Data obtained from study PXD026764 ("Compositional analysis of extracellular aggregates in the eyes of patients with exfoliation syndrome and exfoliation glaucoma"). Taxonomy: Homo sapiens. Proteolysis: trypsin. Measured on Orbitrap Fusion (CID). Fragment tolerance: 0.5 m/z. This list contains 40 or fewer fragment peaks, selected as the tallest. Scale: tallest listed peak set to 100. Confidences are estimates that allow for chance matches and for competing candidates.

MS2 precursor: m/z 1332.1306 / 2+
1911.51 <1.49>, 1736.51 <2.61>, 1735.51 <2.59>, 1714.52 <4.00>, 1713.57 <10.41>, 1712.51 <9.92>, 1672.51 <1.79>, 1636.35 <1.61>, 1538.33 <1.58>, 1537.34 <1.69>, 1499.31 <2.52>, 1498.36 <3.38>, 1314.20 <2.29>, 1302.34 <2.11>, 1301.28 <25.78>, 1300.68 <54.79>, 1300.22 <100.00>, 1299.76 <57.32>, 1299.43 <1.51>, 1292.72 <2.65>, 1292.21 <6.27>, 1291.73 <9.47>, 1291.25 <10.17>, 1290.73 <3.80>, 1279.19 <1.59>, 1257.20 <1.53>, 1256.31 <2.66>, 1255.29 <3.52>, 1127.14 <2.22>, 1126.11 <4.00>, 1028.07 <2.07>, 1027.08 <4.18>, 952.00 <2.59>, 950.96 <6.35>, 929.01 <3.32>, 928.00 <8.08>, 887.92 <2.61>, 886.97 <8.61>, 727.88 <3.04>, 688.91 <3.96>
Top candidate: [TMT6plex]-GC[Carbamidomethyl]IEM[Oxidation]DTLNEEVVSLYNFER - fairly confident, 90%
PTMs: a TMT 6/10/11-plex tag on the N-terminus, carbamidomethylation on C2 and oxidation on M5 | Precursor error: +0.3 ppm | Share of listed intensity explained: 22% | Cleavages seen: 9 of 19 | From protein: Laminin subunit alpha-5 (LAMA5, O15230) | Location: 2898-2917
Marked peaks:
1911.51 <1.49> <none>, 1736.51 <2.61> <b13 M+1>, 1735.51 <2.59> <b13>, 1714.52 <4.00> <none>, 1713.57 <10.41> <y14 M+1>, 1712.51 <9.92> <y14>, 1672.51 <1.79> <none>, 1636.35 <1.61> <b12>, 1538.33 <1.58> <b11 M+1>, 1537.34 <1.69> <b11>, 1499.31 <2.52> <y12 M+1>, 1498.36 <3.38> <y12>, 1314.20 <2.29> <none>, 1302.34 <2.11> <none>, 1301.28 <25.78> <none>, 1300.68 <54.79> <none>, 1300.22 <100.00> <none>, 1299.76 <57.32> <none>, 1299.43 <1.51> <none>, 1292.72 <2.65> <none>, 1292.21 <6.27> <none>, 1291.73 <9.47> <none>, 1291.25 <10.17> <none>, 1290.73 <3.80> <none>, 1279.19 <1.59> <b9>, 1257.20 <1.53> <none>, 1256.31 <2.66> <y10 M+1>, 1255.29 <3.52> <y10>, 1127.14 <2.22> <y9 M+1>, 1126.11 <4.00> <y9>, 1028.07 <2.07> <y8 M+1>, 1027.08 <4.18> <y8>, 952.00 <2.59> <b6 M+1>, 950.96 <6.35> <b6>, 929.01 <3.32> <y7 M+1>, 928.00 <8.08> <y7>, 887.92 <2.61> <none>, 886.97 <8.61> <none>, 727.88 <3.04> <y5>, 688.91 <3.96> <b4>